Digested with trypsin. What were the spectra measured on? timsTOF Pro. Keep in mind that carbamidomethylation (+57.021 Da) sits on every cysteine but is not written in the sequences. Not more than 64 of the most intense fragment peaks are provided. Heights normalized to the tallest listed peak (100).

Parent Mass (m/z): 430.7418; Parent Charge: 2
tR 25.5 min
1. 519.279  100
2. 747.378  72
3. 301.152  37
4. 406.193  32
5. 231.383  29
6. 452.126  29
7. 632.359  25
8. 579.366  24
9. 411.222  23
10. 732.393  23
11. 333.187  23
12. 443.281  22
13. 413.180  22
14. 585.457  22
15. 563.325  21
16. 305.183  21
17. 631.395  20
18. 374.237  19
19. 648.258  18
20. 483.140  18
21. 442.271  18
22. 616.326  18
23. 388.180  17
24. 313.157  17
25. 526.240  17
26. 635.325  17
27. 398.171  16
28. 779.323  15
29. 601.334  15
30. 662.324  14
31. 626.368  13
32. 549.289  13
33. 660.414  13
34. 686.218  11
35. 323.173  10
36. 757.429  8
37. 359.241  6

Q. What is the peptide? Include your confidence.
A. LDLISDGK
Reliability: near certain
Other candidates: -

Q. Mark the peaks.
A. 301.152 = y(3)-H2O, 388.180 = y(4)-H2O, 406.193 = y(4), 519.279 = y(5), 632.359 = y(6), 747.378 = y(7)

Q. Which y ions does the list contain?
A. y4, y5, y6 and y7.

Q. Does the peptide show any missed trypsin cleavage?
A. No, none.

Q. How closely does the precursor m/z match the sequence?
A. Calculated m/z: 430.7398; error: +4.6 ppm.

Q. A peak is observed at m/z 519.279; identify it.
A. The peak at m/z 519.279 is y(5): the last 5 residues (ISDGK), charge 1+.